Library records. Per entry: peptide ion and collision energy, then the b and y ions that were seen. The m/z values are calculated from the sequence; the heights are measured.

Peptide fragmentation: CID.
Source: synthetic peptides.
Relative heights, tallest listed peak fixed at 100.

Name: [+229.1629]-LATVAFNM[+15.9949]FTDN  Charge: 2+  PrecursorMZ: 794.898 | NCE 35
248.088  3 (y2) | 343.254  9 (b1) | 349.135  10 (y3) | 414.291  16 (b2) | 496.204  15 (y4) | 515.339  16 (b3) | 614.407  100 (b4) | 643.239  13 (y5) | 685.445  58 (b5) | 757.282  64 (y6)
832.513  95 (b6) | 904.351  34 (y7) | 946.556  21 (b7) | 975.388  82 (y8) | 1074.456  11 (y9) | 1093.591  32 (b8) | 1175.504  12 (y10) | 1240.660  23 (b9) | 1246.541  7 (y11) | 1341.707  11 (b10)
1456.734  2 (b11)

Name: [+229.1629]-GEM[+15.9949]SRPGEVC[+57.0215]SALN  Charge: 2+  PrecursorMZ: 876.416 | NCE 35
416.234  17 (b2) | 545.263  11 (b8++) | 674.813  6 (b10++) | 718.329  17 (b11++) | 753.848  67 (b12++) | 806.403  17 (b5) | 810.390  100 (b13++) | 946.430  17 (y9) | 1089.520  11 (b8) | 1189.563  6 (y11)

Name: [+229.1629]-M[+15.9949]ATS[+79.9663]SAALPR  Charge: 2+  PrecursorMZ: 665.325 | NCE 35
272.172  78 (y2) | 377.206  19 (b1) | 385.256  63 (y3) | 448.243  11 (b2) | 456.293  40 (y4) | 477.226  5 (y9++) | 527.330  17 (y5) | 549.290  10 (b3) | 614.362  100 (y6) | 716.289  1 (b4)
781.360  7 (y7) | 803.321  1 (b5) | 874.358  15 (b6) | 882.408  6 (y8) | 945.395  57 (b7) | 953.445  12 (y9) | 1058.479  92 (b8) | 1155.532  4 (b9)

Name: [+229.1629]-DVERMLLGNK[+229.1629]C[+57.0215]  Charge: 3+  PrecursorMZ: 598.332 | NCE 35
179.048  1 (y1) | 268.657  1 (y2++) | 345.197  14 (b1) | 365.208  12 (b4++) | 410.731  1 (y5++) | 430.729  4 (b5++) | 444.266  7 (b2) | 467.273  8 (y6++) | 487.271  9 (b6++) | 532.793  4 (y7++)
536.306  10 (y2) | 543.813  9 (b7++) | 572.323  7 (b8++) | 573.308  16 (b3) | 610.844  19 (y8++) | 629.345  7 (b9++) | 650.349  8 (y3) | 675.365  5 (y9++) | 707.371  39 (y4) | 724.899  49 (y10++)
729.409  6 (b4) | 807.974  2 (b10++) | 820.455  100 (y5) | 933.539  6 (y6) | 973.534  3 (b6) | 1064.579  6 (y7) | 1086.618  3 (b7) | 1257.682  1 (b9)

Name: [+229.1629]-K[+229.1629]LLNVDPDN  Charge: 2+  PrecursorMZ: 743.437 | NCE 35
345.140  3 (y3) | 464.323  5 (b4++) | 513.857  5 (b5++) | 571.371  100 (b6++) | 587.428  1 (b1) | 619.897  1 (b7++) | 677.411  23 (b8++) | 700.512  1 (b2) | 813.596  2 (b3) | 927.639  1 (b4)
1026.708  2 (b5) | 1141.734  8 (b6)

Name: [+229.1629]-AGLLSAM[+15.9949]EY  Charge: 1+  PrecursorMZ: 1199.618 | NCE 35
358.229  7 (b2) | 458.159  3 (y3) | 471.313  33 (b3) | 529.196  1 (y4) | 584.397  61 (b4) | 616.228  2 (y5) | 671.429  55 (b5) | 729.312  2 (y6) | 742.466  73 (b6) | 889.501  36 (b7)
899.418  5 (y8) | 1018.544  100 (b8)

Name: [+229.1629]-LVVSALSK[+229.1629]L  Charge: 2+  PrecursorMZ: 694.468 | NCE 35
343.254  45 (b1) | 442.323  56 (b2) | 473.810  2 (y7++) | 489.360  12 (y2) | 523.345  8 (y8++) | 541.391  44 (b3) | 576.392  31 (y3) | 628.423  100 (b4) | 689.476  4 (y4) | 699.460  12 (b5)
760.513  36 (y5) | 812.544  18 (b6) | 847.545  68 (y6) | 899.576  8 (b7) | 946.613  61 (y7) | 1045.682  45 (y8)

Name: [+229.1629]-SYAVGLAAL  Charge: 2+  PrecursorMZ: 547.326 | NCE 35
203.139  29 (y2) | 274.176  29 (y3) | 444.282  29 (y5) | 480.266  14 (b2) | 650.371  43 (b4) | 707.393  14 (b5) | 820.477  100 (b6) | 891.514  86 (b7) | 962.551  14 (b8)

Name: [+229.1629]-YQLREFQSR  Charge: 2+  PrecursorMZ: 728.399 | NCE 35
262.151  9 (y2) | 390.210  7 (y3) | 393.234  19 (b1) | 395.742  3 (b4++) | 460.264  10 (b5++) | 468.257  3 (y7++) | 521.292  33 (b2) | 532.286  4 (y8++) | 533.798  3 (b6++) | 537.278  100 (y4)
597.827  37 (b7++) | 634.376  16 (b3) | 641.343  40 (b8++) | 666.321  42 (y5) | 790.477  30 (b4) | 822.422  10 (y6) | 919.520  61 (b5) | 935.506  6 (y7) | 1063.564  4 (y8) | 1066.588  9 (b6)
1194.647  18 (b7) | 1281.679  48 (b8)

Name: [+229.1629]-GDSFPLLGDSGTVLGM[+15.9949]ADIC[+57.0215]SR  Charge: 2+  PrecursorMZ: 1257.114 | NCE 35
402.219  21 (b2) | 489.251  14 (b3) | 535.266  43 (y4) | 636.319  36 (b4) | 846.456  14 (b6) | 925.387  7 (y8) | 959.540  29 (b7) | 1016.561  7 (b8) | 1038.471  7 (y9) | 1131.588  100 (b9)
1238.587  14 (y11) | 1295.608  7 (y12) | 1382.640  57 (y13) | 1475.758  14 (b13) | 1554.689  21 (y15) | 1588.842  21 (b14) | 1667.773  7 (y16) | 1877.910  29 (y18) | 1978.963  14 (b18)

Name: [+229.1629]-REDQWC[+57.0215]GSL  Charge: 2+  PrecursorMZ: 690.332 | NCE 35
379.703  4 (b4++) | 386.271  7 (b1) | 436.186  9 (y4) | 472.743  10 (b5++) | 515.314  9 (b2) | 552.758  29 (b6++) | 581.269  25 (b7++) | 622.265  5 (y5) | 624.785  63 (b8++) | 630.341  100 (b3)
750.324  11 (y6) | 758.399  12 (b4) | 865.351  1 (y7) | 944.479  10 (b5) | 1104.509  2 (b6) | 1161.531  3 (b7) | 1248.563  1 (b8)

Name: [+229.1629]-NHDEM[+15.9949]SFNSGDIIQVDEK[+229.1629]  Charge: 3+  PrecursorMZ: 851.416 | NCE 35
376.276  13 (y1) | 481.272  4 (b2) | 505.318  17 (y2) | 596.299  8 (b3) | 610.764  8 (b8++) | 620.345  50 (y3) | 654.280  8 (b9++) | 666.864  2 (y10++) | 682.791  4 (b10++) | 719.414  35 (y4)
723.885  2 (y11++) | 725.342  12 (b4) | 740.304  85 (b11++) | 797.420  100 (y12++) | 872.377  2 (b5) | 917.417  71 (b14++) | 959.409  4 (b6) | 960.556  37 (y6) | 966.952  67 (b15++) | 1024.465  17 (b16++)
1073.640  8 (y7) | 1088.986  17 (b17++) | 1106.477  4 (b7) | 1188.667  4 (y8) | 1220.520  4 (b8) | 1245.689  4 (y9) | 1332.721  2 (y10) | 1446.764  2 (y11) | 1479.601  2 (b11) | 1592.685  2 (b12)
1593.832  2 (y12)

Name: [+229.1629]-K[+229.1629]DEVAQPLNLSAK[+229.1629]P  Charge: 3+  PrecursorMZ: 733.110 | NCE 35
351.731  20 (b2++) | 416.252  16 (b3++) | 429.766  4 (y6++) | 465.787  8 (b4++) | 473.328  16 (y2) | 501.305  16 (b5++) | 534.834  4 (y8++) | 544.366  16 (y3) | 565.335  100 (b6++) | 613.861  20 (b7++)
631.398  44 (y4) | 670.403  40 (b8++) | 702.455  12 (b2) | 744.482  16 (y5) | 783.966  64 (b10++) | 827.482  16 (b11++) | 858.525  24 (y6) | 863.001  12 (b12++) | 930.566  8 (b4) | 971.609  4 (y7)
1001.603  16 (b5) | 1068.661  32 (y8) | 1129.662  44 (b6)